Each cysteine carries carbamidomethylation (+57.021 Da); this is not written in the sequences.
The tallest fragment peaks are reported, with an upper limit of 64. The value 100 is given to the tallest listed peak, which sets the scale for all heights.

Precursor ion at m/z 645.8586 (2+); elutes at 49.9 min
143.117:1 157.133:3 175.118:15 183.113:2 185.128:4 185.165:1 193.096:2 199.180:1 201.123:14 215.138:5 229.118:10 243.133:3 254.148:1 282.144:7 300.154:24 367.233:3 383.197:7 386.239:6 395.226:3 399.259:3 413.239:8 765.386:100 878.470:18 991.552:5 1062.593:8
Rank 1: EVALLPYASTAR
Match confidence: 0.90
Mods: none; Monoisotopic mass: 1289.6980 Da; Precursor error: +3.6 ppm; Explained intensity: 89%; Neutral mass: 1289.703 Da; Residues the ladder does not order: E1-V2, P6-A11
Annotation:
- y1, 175.12
- y7, 765.39
- y7++, 383.20
- y8, 878.47
- y9, 991.55
- y10, 1062.59
- b2, 229.12
- b3, 300.15
- b4, 413.24
- b3-H2O, 282.14
- b4-H2O, 395.23
- a2, 201.12
- AL-CO internal, 157.13
- AL internal, 185.13

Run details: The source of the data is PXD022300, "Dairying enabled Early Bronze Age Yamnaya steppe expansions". Conditions of this sample: organism: Homo sapiens; material: dental calculus (ancient). For digestion, trypsin was used. MS instrument: Q Exactive HF.